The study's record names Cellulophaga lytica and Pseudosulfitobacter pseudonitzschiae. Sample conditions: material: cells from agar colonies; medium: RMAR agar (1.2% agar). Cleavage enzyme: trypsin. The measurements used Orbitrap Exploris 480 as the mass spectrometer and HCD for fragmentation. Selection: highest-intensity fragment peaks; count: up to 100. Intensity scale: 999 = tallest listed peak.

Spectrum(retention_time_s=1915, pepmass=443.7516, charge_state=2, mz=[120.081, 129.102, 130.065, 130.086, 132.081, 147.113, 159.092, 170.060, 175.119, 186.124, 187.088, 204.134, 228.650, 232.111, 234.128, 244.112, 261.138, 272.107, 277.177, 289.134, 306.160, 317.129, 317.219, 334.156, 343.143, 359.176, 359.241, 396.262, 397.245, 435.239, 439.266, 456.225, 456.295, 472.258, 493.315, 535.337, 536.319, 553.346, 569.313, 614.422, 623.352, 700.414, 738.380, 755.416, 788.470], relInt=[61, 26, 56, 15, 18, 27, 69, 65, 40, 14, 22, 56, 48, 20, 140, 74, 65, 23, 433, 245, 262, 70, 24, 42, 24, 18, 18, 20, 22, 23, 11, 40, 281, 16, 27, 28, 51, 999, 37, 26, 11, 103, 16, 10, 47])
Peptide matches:
1) WFPPALR (very high)
Modifications: none
Molecular formula: C45H63N11O8
Calculated mass: 885.4861 Da
Error: +2.9 ppm
Matched intensity: 65%
Taxon: Cellulophaga lytica
Observed mass: 885.489 Da
Order taken from the database: A5-L6
Fragment matches: 120.08 = F immonium; 159.09 = W immonium; 175.12 = y1; 228.65 = y4++; 277.18 = y5++; 306.16 = a2; 334.16 = b2; 359.24 = y3; 435.24 = precursor-NH3++; 439.27 = y4-NH3; 456.30 = y4; 536.32 = y5-NH3; 553.35 = y5; 700.41 = y6